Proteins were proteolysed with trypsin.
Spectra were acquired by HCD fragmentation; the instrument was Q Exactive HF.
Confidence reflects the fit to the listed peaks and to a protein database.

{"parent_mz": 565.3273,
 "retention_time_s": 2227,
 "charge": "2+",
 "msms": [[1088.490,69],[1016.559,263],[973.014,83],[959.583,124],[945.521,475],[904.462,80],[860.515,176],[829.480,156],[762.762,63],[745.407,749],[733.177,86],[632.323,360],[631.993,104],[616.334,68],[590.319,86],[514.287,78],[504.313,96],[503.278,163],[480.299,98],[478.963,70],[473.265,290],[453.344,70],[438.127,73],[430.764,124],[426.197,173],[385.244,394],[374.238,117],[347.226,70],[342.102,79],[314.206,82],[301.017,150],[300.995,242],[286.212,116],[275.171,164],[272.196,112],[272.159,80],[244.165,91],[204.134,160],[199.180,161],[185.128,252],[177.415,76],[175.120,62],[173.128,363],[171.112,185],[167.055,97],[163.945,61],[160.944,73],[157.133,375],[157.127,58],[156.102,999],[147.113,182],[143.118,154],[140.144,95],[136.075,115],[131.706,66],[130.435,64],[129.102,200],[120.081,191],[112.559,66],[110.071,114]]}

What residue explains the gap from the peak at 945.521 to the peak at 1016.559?
The difference is 71.038, which corresponds to alanine (A), residue mass 71.037.

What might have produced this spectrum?
1. LAK[Lactyl]LEEVAGK [fairly high]

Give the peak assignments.
* 745.407 = y7
* 945.521 = y8
* 385.244 = b3
* 157.133 = a2
* 632.323 = y6
* 473.265 = y8(2+)
* 1016.559 = y9
* 185.128 = b2
* 129.102 = y1-H2O
* 147.113 = y1
* 275.171 = y3
* 503.278 = y5
* 204.134 = y2
* 374.238 = y4
* 514.287 = internal AK[Lactyl]LE